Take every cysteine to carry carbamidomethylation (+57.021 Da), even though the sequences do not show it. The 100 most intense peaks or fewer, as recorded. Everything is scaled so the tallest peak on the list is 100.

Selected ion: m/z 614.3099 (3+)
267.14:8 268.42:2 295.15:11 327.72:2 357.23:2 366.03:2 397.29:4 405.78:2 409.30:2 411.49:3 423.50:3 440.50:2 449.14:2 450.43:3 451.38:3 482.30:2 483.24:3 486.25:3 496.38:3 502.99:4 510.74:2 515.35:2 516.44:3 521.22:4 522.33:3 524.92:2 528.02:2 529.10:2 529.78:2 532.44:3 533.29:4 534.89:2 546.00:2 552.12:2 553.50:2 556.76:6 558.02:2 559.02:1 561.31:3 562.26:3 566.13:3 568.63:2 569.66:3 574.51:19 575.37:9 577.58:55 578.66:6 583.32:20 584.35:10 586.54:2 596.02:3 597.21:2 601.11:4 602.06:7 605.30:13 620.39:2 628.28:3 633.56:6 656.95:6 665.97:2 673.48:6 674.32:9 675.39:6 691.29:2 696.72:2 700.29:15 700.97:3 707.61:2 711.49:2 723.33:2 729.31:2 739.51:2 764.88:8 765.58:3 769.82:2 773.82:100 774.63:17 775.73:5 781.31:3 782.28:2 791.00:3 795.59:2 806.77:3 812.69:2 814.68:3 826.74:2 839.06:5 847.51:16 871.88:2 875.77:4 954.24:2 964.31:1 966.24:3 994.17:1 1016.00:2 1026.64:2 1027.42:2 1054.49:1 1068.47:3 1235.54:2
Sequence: FFFSSLAAASASASSPHR
Confidence in the match: near certain
Mass error: +9.5 ppm
Matched intensity: 35%
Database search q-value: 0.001
Fragment ions:
mz,ion
496.38,y4
583.32,y5
521.22,y11(2+)
556.76,y12(2+)
656.95,y14(2+)
700.29,y15(2+)
773.82,y16(2+)
847.51,y17(2+)
295.15,b2
529.10,b4
729.31,b6
267.14,a2

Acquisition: The sample was obtained from Oryza sativa. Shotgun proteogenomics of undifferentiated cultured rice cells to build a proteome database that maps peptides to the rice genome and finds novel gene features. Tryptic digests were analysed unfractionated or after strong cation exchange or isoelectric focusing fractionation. Conditions of this sample: material: undifferentiated cultured cells; extract: tryptic digest; fraction: IEF fraction 5. Protein digestion was performed with trypsin. Instrument for these spectra: LTQ Orbitrap. Expect fragment mass errors of up to 0.5 m/z.